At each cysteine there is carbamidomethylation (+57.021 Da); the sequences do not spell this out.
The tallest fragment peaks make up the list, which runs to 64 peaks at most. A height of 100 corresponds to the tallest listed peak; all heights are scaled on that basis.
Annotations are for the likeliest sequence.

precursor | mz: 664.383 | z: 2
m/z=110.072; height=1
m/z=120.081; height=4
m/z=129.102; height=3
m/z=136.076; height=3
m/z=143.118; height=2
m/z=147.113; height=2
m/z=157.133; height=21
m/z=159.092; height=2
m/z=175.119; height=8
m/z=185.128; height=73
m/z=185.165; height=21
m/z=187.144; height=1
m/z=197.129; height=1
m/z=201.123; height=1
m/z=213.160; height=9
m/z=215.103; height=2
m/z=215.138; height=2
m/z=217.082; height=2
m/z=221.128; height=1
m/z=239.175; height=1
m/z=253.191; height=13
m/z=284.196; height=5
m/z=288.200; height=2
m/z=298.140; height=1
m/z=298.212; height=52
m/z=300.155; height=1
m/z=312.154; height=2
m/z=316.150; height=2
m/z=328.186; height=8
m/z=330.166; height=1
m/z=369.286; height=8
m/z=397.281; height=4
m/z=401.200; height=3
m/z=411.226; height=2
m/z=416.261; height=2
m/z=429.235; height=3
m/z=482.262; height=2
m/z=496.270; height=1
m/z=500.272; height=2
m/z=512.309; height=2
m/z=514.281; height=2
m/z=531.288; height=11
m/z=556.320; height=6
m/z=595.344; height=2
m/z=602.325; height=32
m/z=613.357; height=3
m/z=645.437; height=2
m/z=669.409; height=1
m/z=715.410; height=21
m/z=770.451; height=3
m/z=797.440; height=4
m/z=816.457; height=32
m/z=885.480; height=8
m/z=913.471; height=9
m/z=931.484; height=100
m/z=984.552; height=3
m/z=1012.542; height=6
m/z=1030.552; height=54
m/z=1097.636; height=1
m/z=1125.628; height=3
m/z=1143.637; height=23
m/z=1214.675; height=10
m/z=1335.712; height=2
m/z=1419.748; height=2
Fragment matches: 157.13 = a2, 175.12 = y1, 185.13 = b2, 185.17 = internal-LV-CO, 187.14 = internal-TL-CO, 197.13 = internal-TL-H2O, 213.16 = internal-LV, 215.10 = internal-VD, 215.14 = internal-TL, 217.08 = internal-DT, 284.20 = internal-ALV, 288.20 = y2, 298.14 = internal-VDT-H2O, 298.21 = b3, 300.16 = internal-LAS[+27.9949], 312.15 = internal-DTL-H2O, 316.15 = internal-VDT, 328.19 = internal-LVD, 330.17 = internal-DTL, 369.29 = a4, 397.28 = b4, 401.20 = internal-DTLA, 416.26 = y3, 429.24 = internal-LVDT, 512.31 = b5, 531.29 = y4, 595.34 = b6-H2O, 602.33 = y5, 613.36 = b6, 715.41 = y6, 816.46 = y7, 913.47 = y8-H2O, 931.48 = y8, 1012.54 = y9-H2O, 1030.55 = y9, 1125.63 = y10-H2O, 1143.64 = y10, 1214.68 = y11
Sequences that fit:
* IALVDTLAS[+27.9949]QIR 0.90
Modified residues: formylation on S9
Elemental formula: C58H102N16O19
Share of listed intensity explained: 88%
Order taken from the database: none

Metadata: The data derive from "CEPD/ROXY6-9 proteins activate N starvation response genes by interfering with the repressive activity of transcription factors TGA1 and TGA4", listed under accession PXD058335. The biological material was derived from Arabidopsis thaliana. Sample conditions: strain: Col-0; material: root; treatment: biotin 150 µM, 1 h; extract: streptavidin pull-down of biotinylated proteins. The proteins were cleaved with trypsin. Measurements were performed with Q Exactive HF as the instrument. The peak lists were processed by MaxQuant, which moves fragments of known charge to their 1+ m/z.